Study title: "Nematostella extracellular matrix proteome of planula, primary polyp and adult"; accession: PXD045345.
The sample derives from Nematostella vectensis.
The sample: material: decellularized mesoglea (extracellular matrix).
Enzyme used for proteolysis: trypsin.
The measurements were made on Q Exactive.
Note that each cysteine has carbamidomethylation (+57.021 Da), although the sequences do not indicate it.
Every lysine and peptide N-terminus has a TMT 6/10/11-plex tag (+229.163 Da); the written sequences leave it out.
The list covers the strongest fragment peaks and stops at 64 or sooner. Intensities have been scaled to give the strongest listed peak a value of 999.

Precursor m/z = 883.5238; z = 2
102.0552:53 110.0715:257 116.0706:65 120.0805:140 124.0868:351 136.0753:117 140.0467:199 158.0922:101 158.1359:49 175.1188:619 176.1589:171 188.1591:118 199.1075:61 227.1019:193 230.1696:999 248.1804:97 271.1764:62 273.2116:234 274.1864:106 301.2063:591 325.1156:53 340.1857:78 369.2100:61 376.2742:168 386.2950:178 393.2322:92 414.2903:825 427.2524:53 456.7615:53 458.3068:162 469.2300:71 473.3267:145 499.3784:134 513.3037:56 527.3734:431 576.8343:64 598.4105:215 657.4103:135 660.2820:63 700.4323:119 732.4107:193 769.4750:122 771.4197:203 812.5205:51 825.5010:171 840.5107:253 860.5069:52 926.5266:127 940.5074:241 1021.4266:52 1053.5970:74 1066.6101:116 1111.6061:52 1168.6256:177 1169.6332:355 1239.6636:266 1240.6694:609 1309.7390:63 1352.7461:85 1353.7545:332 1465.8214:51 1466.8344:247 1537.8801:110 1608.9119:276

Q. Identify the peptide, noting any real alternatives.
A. ALIAGGGAPEIEVALR [0.99]

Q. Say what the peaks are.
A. 175.1188 is y1, 458.3068 is y4, 700.4323 is y6, 926.5266 is y8, 1111.6061 is y11, 1168.6256 is y12, 1239.6636 is y13, 1352.7461 is y14, 1465.8214 is y15, 301.2063 is b1, 414.2903 is b2, 527.3734 is b3, 598.4105 is b4, 769.4750 is b7, 840.5107 is b8, 1066.6101 is b10, 158.0922 is y1-NH3, 271.1764 is y2-NH3, 273.2116 is a1, 386.2950 is a2, 499.3784 is a3, 812.5205 is a8, 199.1075 is internal PE-CO, 227.1019 is internal PE, 340.1857 is internal PEI, 469.2300 is internal PEIE, 102.0552 is imm. E, 230.1696 is intact tag

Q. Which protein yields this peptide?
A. T-complex protein 1 subunit delta (NEMVEDRAFT_v1g176357, A7T288), residues 367 to 382.